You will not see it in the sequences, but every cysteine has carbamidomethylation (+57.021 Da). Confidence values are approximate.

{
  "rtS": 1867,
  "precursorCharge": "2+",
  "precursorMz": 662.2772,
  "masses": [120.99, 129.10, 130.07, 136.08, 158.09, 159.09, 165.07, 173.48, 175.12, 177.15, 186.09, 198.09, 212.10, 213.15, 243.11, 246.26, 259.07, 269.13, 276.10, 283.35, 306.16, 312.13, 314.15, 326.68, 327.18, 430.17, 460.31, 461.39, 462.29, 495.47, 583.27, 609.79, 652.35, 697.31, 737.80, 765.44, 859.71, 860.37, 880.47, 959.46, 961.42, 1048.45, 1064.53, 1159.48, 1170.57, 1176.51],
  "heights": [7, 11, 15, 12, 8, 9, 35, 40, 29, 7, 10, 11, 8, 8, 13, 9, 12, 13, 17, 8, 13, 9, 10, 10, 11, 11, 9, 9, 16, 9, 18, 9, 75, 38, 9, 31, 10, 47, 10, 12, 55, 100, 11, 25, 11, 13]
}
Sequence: M[Oxidation]QSTYNYNMR
Probability correct: 99%
Modifications: oxidation on M1
Chemical formula: C54H82N16O19S2
Error: +1.1 ppm
Intensity explained: 46%
Bond coverage: 8 of 9
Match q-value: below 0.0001
From protein: Double-stranded RNA-binding protein Staufen homolog 1 (STAU1, O95793)
Residues: 99-108
Species: Homo sapiens
Measured neutral mass: 1322.540 Da
Residues the ladder does not order: Y7-N8
Assigned peaks:
1048.45 → y8+
961.42 → y7+
860.37 → y6+
697.31 → y5+
175.12 → y1+
1159.48 → y9-NH3+
583.27 → y4+
276.10 → b2+
1176.51 → y9+
306.16 → y2+
136.08 → Y immonium
259.07 → b2-NH3+
212.10 → b2-CH4SO+
158.09 → y1-NH3+

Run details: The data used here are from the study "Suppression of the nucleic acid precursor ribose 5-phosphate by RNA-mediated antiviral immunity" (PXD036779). The sample material stems from Homo sapiens. The study asks how the antiviral kinase PKR changes host glucose metabolism, and proposes that it phosphorylates and inhibits ribose 5-phosphate isomerase A (RPIA). In this proteomics part, split-Venus-tagged RPIA was co-expressed in PKR-suppressed HEK293 cells with either wild-type PKR or kinase-dead PKR (K296R). Complexes were captured by GFP-Trap to map phosphorylated residues. Conditions of this sample: strain: HEK293 (PKR suppressed); material: cells; time: 48 h after transfection; extract: GFP-Trap pull-down, tryptic digest. The proteins had been digested by trypsin. Spectra from Orbitrap Fusion.